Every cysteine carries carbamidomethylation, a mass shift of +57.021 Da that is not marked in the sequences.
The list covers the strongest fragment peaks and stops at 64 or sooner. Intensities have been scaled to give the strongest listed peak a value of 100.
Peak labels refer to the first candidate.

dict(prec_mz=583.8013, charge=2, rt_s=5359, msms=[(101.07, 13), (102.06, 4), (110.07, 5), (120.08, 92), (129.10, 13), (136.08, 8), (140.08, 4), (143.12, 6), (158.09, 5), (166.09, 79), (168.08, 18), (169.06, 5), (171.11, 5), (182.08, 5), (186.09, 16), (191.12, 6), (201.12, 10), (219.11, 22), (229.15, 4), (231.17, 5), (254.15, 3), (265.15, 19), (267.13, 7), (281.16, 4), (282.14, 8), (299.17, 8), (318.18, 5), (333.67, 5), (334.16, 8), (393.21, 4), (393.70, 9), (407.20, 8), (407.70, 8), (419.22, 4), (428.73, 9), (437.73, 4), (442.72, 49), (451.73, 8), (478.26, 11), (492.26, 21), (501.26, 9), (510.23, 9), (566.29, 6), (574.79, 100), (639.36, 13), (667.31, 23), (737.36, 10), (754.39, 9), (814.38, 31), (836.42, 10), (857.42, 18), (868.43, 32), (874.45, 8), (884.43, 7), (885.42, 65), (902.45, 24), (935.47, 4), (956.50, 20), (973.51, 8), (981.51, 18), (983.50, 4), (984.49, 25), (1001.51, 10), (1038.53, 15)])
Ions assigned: y1 at 166.09, y2 at 265.15, y5 at 639.36, y6 at 754.39, y7 at 868.43, y8 at 981.51, y9 at 1038.53, b2 at 186.09, b3 at 299.17, b8 at 902.45, b8^2+ at 451.73, b9 at 1001.51, b9^2+ at 501.26, y3-18 at 318.18, y6-17 at 737.36, b2-18 at 168.08, b2-17 at 169.06, b3-18 at 281.16, b3-17 at 282.14, b5-18 at 510.23, b6-17 at 667.31, b6-18^2+ at 333.67, b6-17^2+ at 334.16, b7-17 at 814.38, b7-18^2+ at 407.20, b7-17^2+ at 407.70, b8-18 at 884.43, b8-17 at 885.42, b8-18^2+ at 442.72, b9-18 at 983.50, b9-17 at 984.49, b9-18^2+ at 492.26, a1 at 101.07, a2 at 158.09, a8 at 874.45, parent-18^2+ at 574.79, int GL-28 at 143.12, int GL at 171.11, int FA-28 at 191.12, int FA at 219.11, immonium F at 120.08
What it could be: {"QGLNDRFAVF": 0.99}
Molecular formula: C53H79N15O15
Mass error: +0.0 ppm
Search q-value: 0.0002
Source protein: Alpha-internexin (INA, Q16352)

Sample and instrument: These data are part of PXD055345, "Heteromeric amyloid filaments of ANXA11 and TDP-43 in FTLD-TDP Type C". This sample is of Homo sapiens origin. Enzymatic digestion was performed using chymotrypsin. Instrument used: Q Exactive Plus. Fragmentation used: HCD.